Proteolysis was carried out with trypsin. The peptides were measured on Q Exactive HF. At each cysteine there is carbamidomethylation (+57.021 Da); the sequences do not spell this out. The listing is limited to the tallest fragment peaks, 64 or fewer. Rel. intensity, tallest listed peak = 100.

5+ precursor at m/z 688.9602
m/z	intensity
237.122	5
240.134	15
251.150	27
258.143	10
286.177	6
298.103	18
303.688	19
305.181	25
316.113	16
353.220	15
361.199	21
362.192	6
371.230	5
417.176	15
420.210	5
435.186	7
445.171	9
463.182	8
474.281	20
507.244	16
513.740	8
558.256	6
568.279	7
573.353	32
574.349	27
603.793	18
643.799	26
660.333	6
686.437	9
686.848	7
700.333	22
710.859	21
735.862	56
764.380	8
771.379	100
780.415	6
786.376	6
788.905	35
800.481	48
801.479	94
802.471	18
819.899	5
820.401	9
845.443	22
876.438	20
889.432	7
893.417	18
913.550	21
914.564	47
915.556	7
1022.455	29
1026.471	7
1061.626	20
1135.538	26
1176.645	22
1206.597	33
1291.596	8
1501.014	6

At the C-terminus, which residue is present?
Lysine (K)

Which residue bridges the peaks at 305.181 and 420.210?
The observed gap, 115.029, agrees with the residue mass of asparagine (N) with deamidation, 115.027.

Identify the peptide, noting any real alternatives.
HLEFFNTHPYIAAPILGVTLALEEEKSN(+0.98)GTK (0.98)

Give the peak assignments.
b13++ = 771.379 | b12++ = 735.862 | y15++ = 788.905 | y11 = 1206.597 | y9 = 1022.455 | b2 = 251.150 | y10 = 1135.538 | b10++ = 643.799 | y3 = 305.181 | y16++ = 845.443 | b11++ = 700.333 | y13++ = 710.859 | b15++ = 876.438 | y11++ = 603.793 | y8 = 893.417 | y5 = 507.244 | IAAP internal = 353.220 | AAP internal = 240.134 | EK internal = 258.143 | b14++ isotope = 820.401 | y7 = 764.380 | b8++ = 513.740 | b8 = 1026.471 | y10++ = 568.279 | b7 = 889.432 | y12++ = 660.333 | TLA internal = 286.177 | b14++ = 819.899 | y4 = 420.210 | LGVT internal = 371.230

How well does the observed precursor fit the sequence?
-0.5 ppm, based on a calculated m/z of 688.9606.

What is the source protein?
PTS mannose/fructose/sorbose transporter family subunit IID (IGS65_009085, A0AAX1K2R3), residues 61 to 91.

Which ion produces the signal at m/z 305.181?
The peak at m/z 305.181 belongs to y3, i.e. the last 3 residues (GTK), charge 1+.

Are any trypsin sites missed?
Missed after K26; count 1.